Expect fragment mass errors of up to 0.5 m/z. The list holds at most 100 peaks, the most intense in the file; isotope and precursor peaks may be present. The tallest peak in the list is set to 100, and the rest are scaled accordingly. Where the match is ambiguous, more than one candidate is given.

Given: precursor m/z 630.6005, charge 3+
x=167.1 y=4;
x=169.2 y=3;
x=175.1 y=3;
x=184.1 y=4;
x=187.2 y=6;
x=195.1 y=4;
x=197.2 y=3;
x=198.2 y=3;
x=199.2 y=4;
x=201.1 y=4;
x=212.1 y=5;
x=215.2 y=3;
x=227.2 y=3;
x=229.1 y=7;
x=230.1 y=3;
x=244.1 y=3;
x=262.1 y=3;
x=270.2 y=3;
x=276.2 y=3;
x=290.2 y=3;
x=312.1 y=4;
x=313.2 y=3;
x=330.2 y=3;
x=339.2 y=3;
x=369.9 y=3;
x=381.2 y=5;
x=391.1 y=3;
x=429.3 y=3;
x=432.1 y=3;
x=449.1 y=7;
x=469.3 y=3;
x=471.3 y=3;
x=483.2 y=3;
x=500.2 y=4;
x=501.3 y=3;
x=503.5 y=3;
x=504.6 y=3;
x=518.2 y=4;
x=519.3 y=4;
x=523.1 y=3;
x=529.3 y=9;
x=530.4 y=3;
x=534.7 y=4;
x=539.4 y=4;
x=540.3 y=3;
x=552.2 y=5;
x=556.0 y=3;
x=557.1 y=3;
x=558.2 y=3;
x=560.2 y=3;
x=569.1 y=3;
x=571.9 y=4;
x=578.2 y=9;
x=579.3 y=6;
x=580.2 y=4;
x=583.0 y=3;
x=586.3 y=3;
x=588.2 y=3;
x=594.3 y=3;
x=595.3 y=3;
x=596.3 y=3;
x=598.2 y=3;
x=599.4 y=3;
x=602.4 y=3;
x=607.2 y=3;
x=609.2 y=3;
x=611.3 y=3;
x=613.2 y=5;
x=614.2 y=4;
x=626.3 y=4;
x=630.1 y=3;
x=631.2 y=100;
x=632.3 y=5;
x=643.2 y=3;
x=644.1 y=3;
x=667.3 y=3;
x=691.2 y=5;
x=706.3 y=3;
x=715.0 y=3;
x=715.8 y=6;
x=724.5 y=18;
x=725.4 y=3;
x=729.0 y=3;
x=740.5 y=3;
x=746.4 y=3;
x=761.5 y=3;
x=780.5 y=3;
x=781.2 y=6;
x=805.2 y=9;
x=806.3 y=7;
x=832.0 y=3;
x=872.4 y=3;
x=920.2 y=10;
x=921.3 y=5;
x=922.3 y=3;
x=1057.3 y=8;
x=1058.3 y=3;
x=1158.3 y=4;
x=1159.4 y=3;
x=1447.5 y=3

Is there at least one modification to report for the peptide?
Yes. The peptide carries the following: carbamidomethylation on C5 and carbamidomethylation on C13.

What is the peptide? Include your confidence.
NNTIC(cam)ETHDNIEC(cam)NR
Posterior probability: 0.99

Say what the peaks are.
175.1 y1
201.1 a2
229.1 b2
432.1 y3-NH3
449.1 y3
529.3 y8²⁺
578.2 y4
691.2 y5
724.5 y11²⁺
781.2 y12²⁺
805.2 y6
920.2 y7
921.3 y7+i
1057.3 y8
1058.3 y8+i
1158.3 y9
1447.5 y11

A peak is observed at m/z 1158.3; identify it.
Peak m/z 1158.3 -> y9: the last 9 residues (THDNIECNR), charge 1+.

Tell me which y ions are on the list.
y1, y3, y4, y5, y6, y7, y8, y9, y11 and y12.